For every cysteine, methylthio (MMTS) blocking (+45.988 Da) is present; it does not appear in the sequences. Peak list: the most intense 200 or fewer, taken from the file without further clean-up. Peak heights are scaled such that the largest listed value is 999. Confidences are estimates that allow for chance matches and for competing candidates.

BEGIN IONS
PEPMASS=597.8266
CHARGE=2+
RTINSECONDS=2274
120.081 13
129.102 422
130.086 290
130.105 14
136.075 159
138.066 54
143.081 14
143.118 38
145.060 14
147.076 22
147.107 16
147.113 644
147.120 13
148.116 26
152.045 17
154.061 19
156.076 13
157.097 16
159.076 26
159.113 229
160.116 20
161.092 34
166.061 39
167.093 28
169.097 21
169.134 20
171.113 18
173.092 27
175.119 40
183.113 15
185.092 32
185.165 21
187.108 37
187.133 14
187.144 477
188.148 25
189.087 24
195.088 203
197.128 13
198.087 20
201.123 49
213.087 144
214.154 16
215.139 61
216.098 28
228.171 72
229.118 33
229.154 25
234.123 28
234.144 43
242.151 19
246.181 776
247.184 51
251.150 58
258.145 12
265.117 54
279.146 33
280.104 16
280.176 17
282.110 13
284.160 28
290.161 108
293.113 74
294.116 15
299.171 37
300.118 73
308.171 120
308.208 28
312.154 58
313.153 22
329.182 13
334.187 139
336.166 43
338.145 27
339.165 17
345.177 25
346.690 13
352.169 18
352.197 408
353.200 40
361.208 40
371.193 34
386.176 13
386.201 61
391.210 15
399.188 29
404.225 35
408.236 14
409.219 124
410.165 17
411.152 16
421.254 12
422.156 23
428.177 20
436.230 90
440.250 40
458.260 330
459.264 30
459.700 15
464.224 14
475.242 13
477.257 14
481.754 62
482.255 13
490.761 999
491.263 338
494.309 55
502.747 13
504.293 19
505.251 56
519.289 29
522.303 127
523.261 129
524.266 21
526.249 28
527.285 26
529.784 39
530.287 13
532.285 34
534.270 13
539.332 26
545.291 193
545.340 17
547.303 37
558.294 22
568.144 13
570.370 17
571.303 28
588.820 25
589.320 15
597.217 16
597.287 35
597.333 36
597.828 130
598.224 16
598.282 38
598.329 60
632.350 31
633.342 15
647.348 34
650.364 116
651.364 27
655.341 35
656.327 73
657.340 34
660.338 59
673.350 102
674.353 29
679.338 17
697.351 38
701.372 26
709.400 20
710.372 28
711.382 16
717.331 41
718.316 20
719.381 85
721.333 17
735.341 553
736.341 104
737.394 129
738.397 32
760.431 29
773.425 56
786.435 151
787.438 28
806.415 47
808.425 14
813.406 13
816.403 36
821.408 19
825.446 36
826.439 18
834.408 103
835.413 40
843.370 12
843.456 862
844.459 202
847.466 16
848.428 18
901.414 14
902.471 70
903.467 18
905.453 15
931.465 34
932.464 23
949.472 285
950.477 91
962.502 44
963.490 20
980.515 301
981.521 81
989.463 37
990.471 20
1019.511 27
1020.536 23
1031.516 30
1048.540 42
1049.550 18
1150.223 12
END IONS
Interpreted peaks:
490.761	y9++
843.456	y8
246.181	y2
147.113	y1
187.144	a2
129.102	y1-H2O
352.197	b3
491.263	y9++ isotope
458.260	y4
980.515	y9
130.086	y1-NH3
949.472	b9
195.088	int HG
844.459	y8 isotope
545.291	y5
786.435	y7
213.087	int PD
334.187	b3-H2O
597.828	parent++
737.394	b7
522.303	b5
409.219	b4
308.171	int LHG
650.364	b6
673.350	y6
950.477	b9 isotope
436.230	int HGLQ
719.381	b7-H2O
981.521	y9 isotope
300.118	int SPD
656.327	y6-NH3
228.171	y2-H2O
481.754	y9-H2O++
386.201	int GLQS
215.139	b2
598.329	parent++ isotope
251.150	int LH
312.154	int PDV
494.309	a5
247.184	y2 isotope
962.502	y9-H2O
1048.540	b10
353.200	b3 isotope
440.250	y4-H2O
361.208	y3
143.118	int GL-CO
299.171	int GLQ
547.303	y10++
825.446	y8-H2O
655.341	y6-H2O
931.465	b9-H2O
738.397	b7 isotope
185.092	int SP
632.350	b6-H2O
1031.516	b10-NH3
459.264	y4 isotope
674.353	y6 isotope
399.188	int SPDV
167.093	int HG-CO
216.098	int QS
787.438	y7 isotope
651.364	b6 isotope
148.116	y1 isotope
527.285	y5-H2O
229.154	y2-NH3
188.148	a2 isotope
588.820	parent-H2O++
932.464	b9-H2O isotope
313.153	int QSP
198.087	int QS-H2O
709.400	a7
963.490	y9-NH3
428.177	int QSPD
504.293	b5-H2O
242.151	int LQ
1049.550	b10 isotope
171.113	int GL
214.154	int LQ-CO
157.097	int SP-CO
391.210	b4-H2O
589.320	parent-H2O++ isotope
130.105	y1-H2O isotope
329.182	int LQS
475.242	b9++
282.110	int SPD-H2O
482.255	y9-H2O++ isotope
197.128	b2-H2O
421.254	int LHGL
Suggested sequence: TLHGLQSPDVK (99%)
Elemental formula: C52H87N15O17
Calculated mass: 1193.6404 Da
Precursor error: -1.5 ppm
Explained intensity: 71%
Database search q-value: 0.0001
Residues whose order the peaks leave open: none
Likely co-fragmented peptide: YEELQQTAGR, 2+, precursor 597.79. Ions: y1 175.119, b2 293.113, y4 404.225, b3 422.156, y5 532.285, y6 660.338, y7 773.425, y8 902.471

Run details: The origin of the sample is Marchantia polymorpha. Proteins were cut into peptides with trypsin. Run on Orbitrap Exploris 480, fragmented with HCD.